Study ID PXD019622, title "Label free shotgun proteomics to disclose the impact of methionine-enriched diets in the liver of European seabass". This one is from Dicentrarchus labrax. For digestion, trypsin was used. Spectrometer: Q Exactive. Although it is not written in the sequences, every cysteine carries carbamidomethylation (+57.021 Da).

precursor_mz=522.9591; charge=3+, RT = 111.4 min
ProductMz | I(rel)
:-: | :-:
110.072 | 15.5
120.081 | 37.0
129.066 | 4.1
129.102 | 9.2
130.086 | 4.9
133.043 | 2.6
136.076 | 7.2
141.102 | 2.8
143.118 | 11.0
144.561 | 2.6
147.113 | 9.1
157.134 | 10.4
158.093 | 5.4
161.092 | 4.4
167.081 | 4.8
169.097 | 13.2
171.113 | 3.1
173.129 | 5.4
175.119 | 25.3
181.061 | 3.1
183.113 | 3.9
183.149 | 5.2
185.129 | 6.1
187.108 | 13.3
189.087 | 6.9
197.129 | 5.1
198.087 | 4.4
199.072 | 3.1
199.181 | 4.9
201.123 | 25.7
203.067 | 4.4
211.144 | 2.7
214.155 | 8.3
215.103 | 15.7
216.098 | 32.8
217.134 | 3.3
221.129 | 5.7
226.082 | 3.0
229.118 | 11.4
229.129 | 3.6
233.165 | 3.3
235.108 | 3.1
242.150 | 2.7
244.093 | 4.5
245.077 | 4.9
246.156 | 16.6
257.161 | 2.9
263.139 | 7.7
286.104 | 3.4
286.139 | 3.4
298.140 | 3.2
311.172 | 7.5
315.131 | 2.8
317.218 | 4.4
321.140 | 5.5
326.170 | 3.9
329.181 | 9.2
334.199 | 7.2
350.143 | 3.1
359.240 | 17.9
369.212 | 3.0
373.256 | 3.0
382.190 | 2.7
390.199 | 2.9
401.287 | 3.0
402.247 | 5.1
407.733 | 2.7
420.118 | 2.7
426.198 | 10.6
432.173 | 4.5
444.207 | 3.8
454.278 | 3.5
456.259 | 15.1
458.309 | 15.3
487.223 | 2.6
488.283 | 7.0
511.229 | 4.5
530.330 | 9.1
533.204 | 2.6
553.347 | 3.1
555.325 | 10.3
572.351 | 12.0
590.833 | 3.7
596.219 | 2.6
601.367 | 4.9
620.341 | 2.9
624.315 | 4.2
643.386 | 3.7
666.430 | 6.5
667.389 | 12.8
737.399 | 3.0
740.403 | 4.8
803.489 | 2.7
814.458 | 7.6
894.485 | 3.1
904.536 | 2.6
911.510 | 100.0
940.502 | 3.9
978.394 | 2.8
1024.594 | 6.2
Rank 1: VDLSQIPFHEIIR
ID confidence: 99%
PTMs: none
Calculated mass: 1565.8566 Da
Share of listed intensity explained: 41%
Precursor neutral mass: 1565.855 Da
Stretches of unproven order: V1-D2, S4-Q5
Fragment annotation: 110.072 imm H, 120.081 imm F, 158.093 y1-NH3, 175.119 y1, 187.108 a2, 215.103 b2, 311.172 int LSQ-H2O, 329.181 int LSQ, 334.199 y5^2, 382.190 int PFH, 401.287 y3, 407.733 y6^2, 444.207 int DLSQ, 456.259 y7^2, 511.229 int PFHE, 530.330 y4, 620.341 y10^2, 624.315 int PFHEI, 667.389 y5, 737.399 int PFHEII, 814.458 y6, 894.485 y7-NH3, 911.510 y7, 1024.594 y8